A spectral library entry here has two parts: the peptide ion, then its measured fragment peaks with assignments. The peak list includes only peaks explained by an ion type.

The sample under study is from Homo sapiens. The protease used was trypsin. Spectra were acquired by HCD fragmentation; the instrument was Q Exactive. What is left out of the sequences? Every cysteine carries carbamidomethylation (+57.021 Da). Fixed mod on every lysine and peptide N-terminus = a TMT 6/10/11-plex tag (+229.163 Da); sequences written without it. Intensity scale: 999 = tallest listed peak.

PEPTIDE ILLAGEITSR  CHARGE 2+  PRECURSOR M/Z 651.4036
102.055 (Intensität 72) [imm E]
112.087 (Intensität 52) [imm R-NH3]
158.092 (Intensität 108) [y1-NH3]
175.119 (Intensität 337) [y1]
189.087 (Intensität 46) [int(TS)]
215.139 (Intensität 52) [int(IT)]
230.170 (Intensität 999) [intact tag]
245.125 (Intensität 126) [y2-NH3]
262.151 (Intensität 57) [y2]
315.260 (Intensität 403) [a1]
343.255 (Intensität 521) [b1]
346.172 (Intensität 99) [y3-NH3]
363.199 (Intensität 51) [y3]
371.192 (Intensität 81) [int(LAGE)]
456.339 (Intensität 393) [b2]
476.283 (Intensität 249) [y4]
569.424 (Intensität 293) [b3]
640.461 (Intensität 198) [b4]
642.399 (Intensität 82) [precursor-H2O++]
662.349 (Intensität 125) [y6]
697.483 (Intensität 225) [b5]
733.386 (Intensität 273) [y7]
798.530 (Intensität 133) [a6]
826.526 (Intensität 629) [b6]
846.470 (Intensität 233) [y8]
939.611 (Intensität 160) [b7]
959.554 (Intensität 566) [y9]
Estimated confidence: 0.99

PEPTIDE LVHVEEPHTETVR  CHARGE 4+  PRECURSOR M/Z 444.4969
102.055 (Intensität 45) [imm E]
110.071 (Intensität 999) [imm H]
158.093 (Intensität 60) [y1-NH3]
173.129 (Intensität 41) [int(TV-CO)]
175.119 (Intensität 242) [y1]
201.124 (Intensität 104) [int(TV)]
203.103 (Intensität 35) [int(TE-CO)]
207.124 (Intensität 135) [int(PH-CO)]
209.140 (Intensität 52) [int(VH-CO)]
213.087 (Intensität 32) [int(TE-H2O)]
229.119 (Intensität 82) [int(VE)]
230.171 (Intensität 197) [intact tag]
231.098 (Intensität 85) [int(TE)]
235.119 (Intensität 248) [int(PH)]
237.135 (Intensität 42) [int(VH)]
241.082 (Intensität 31) [int(EE-H2O)]
257.161 (Intensität 44) [y2-NH3]
259.093 (Intensität 43) [int(EE)]
274.188 (Intensität 37) [y2]
290.195 (Intensität 385) [b3++]
314.135 (Intensität 33) [int(TET-H2O)]
315.260 (Intensität 128) [a1]
332.146 (Intensität 31) [int(TET)]
338.135 (Intensität 27) [int(EEP-H2O)]
339.730 (Intensität 67) [b4++]
343.255 (Intensität 476) [b1]
356.146 (Intensität 32) [int(EEP)]
362.691 (Intensität 217) [y6-H2O++]
371.696 (Intensität 126) [y6++]
375.236 (Intensität 170) [y3]
404.251 (Intensität 176) [b5++]
411.217 (Intensität 110) [y7-H2O++]
414.329 (Intensität 103) [a2]
420.223 (Intensität 87) [y7++]
442.324 (Intensität 821) [b2]
468.772 (Intensität 96) [b6++]
486.268 (Intensität 45) [y4-H2O]
504.278 (Intensität 175) [y4]
517.299 (Intensität 40) [b7++]
551.388 (Intensität 73) [a3]
579.383 (Intensität 361) [b3]
587.316 (Intensität 84) [y5-H2O]
605.326 (Intensität 415) [y5]
678.452 (Intensität 32) [b4]
724.374 (Intensität 53) [y6-H2O]
742.385 (Intensität 103) [y6]
821.428 (Intensität 38) [y7-H2O]
839.438 (Intensität 110) [y7]
Estimated confidence: 0.99

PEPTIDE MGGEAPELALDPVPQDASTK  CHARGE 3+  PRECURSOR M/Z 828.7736
157.134 (Intensität 75) [int(LA-CO)]
169.134 (Intensität 161) [int(PV-CO)]
185.129 (Intensität 67) [int(LA)]
197.129 (Intensität 43) [int(PV)]
198.124 (Intensität 89) [int(PQ-CO)]
199.108 (Intensität 55) [int(PE-CO)]
213.087 (Intensität 41) [int(DP)]
226.119 (Intensität 162) [int(PQ)]
227.103 (Intensität 305) [int(PE)]
230.170 (Intensität 356) [intact tag]
244.093 (Intensität 57) [int(QD)]
340.187 (Intensität 97) [int(PEL)]
341.146 (Intensität 197) [int(PQD)]
361.211 (Intensität 58) [b1]
376.276 (Intensität 245) [y1]
412.183 (Intensität 101) [int(PQDA)]
430.738 (Intensität 66) [y6-H2O++]
475.254 (Intensität 75) [b3]
477.325 (Intensität 182) [y2]
479.263 (Intensität 40) [y7-H2O++]
479.757 (Intensität 91) [y7-NH3++]
488.270 (Intensität 252) [y7++]
564.357 (Intensität 257) [y3]
576.302 (Intensität 97) [a4]
604.298 (Intensität 451) [b4]
635.394 (Intensität 403) [y4]
647.340 (Intensität 98) [a5]
675.335 (Intensität 875) [b5]
750.421 (Intensität 474) [y5]
772.386 (Intensität 55) [b6]
861.454 (Intensität 97) [y6-NH3]
873.435 (Intensität 155) [a7]
878.479 (Intensität 108) [y6]
901.430 (Intensität 999) [b7]
957.518 (Intensität 41) [y7-H2O]
975.532 (Intensität 930) [y7]
986.521 (Intensität 61) [a8]
1014.514 (Intensität 263) [b8]
1074.603 (Intensität 40) [y8]
1085.551 (Intensität 350) [b9]
1171.653 (Intensität 164) [y9]
1198.637 (Intensität 73) [b10]
1286.681 (Intensität 52) [y10]
1313.662 (Intensität 331) [b11]
Estimated confidence: 0.99

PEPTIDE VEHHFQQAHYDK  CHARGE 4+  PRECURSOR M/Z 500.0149
110.071 (Intensität 999) [imm H]
120.081 (Intensität 60) [imm F]
136.076 (Intensität 172) [imm Y]
230.170 (Intensität 232) [intact tag]
257.140 (Intensität 56) [int(HF-CO)]
276.134 (Intensität 72) [int(FQ)]
285.135 (Intensität 54) [int(HF)]
298.174 (Intensität 29) [b3++]
301.244 (Intensität 71) [a1]
329.239 (Intensität 120) [b1]
366.703 (Intensität 203) [b4++]
376.276 (Intensität 398) [y1]
396.216 (Intensität 106) [y4++]
430.287 (Intensität 65) [a2]
440.238 (Intensität 114) [b5++]
458.282 (Intensität 507) [b2]
468.241 (Intensität 37) [y9+++]
491.303 (Intensität 337) [y2]
504.267 (Intensität 200) [b6++]
550.789 (Intensität 59) [y7-H2O++]
551.280 (Intensität 39) [y7-NH3++]
567.346 (Intensität 166) [a3]
568.297 (Intensität 182) [b7++]
595.341 (Intensität 450) [b3]
603.815 (Intensität 122) [b8++]
633.329 (Intensität 62) [y8++]
654.367 (Intensität 476) [y3]
732.400 (Intensität 73) [b4]
791.426 (Intensität 116) [y4]
862.463 (Intensität 56) [y5]
Estimated confidence: 0.99

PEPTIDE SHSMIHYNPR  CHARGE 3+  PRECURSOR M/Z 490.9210
104.053 (Intensität 86) [imm M]
110.071 (Intensität 999) [imm H]
136.076 (Intensität 66) [imm Y]
158.092 (Intensität 63) [y1-NH3]
175.119 (Intensität 225) [y1]
227.634 (Intensität 273) [b2++]
230.170 (Intensität 208) [intact tag]
251.150 (Intensität 72) [int(IH)]
255.145 (Intensität 360) [y2-NH3]
262.145 (Intensität 220) [b3-H2O++]
271.151 (Intensität 464) [b3++]
272.172 (Intensität 275) [y2]
273.134 (Intensität 87) [int(HY-CO)]
278.114 (Intensität 66) [int(YN)]
289.208 (Intensität 42) [a1]
301.129 (Intensität 162) [int(HY)]
317.202 (Intensität 127) [b1]
327.665 (Intensität 70) [b4-H2O++]
336.671 (Intensität 71) [b4++]
343.672 (Intensität 220) [y5++]
369.188 (Intensität 155) [y3-NH3]
386.215 (Intensität 201) [y3]
415.172 (Intensität 62) [int(HYN)]
426.267 (Intensität 96) [a2]
436.251 (Intensität 41) [b2-H2O]
454.262 (Intensität 356) [b2]
513.300 (Intensität 98) [a3]
523.284 (Intensität 239) [b3-H2O]
541.294 (Intensität 617) [b3]
549.278 (Intensität 876) [y4]
644.341 (Intensität 183) [a4]
654.324 (Intensität 111) [b4-H2O]
669.311 (Intensität 47) [y5-NH3]
672.335 (Intensität 395) [b4]
686.337 (Intensität 503) [y5]
757.424 (Intensität 58) [a5]
785.419 (Intensität 159) [b5]
799.422 (Intensität 128) [y6]
Estimated confidence: 0.99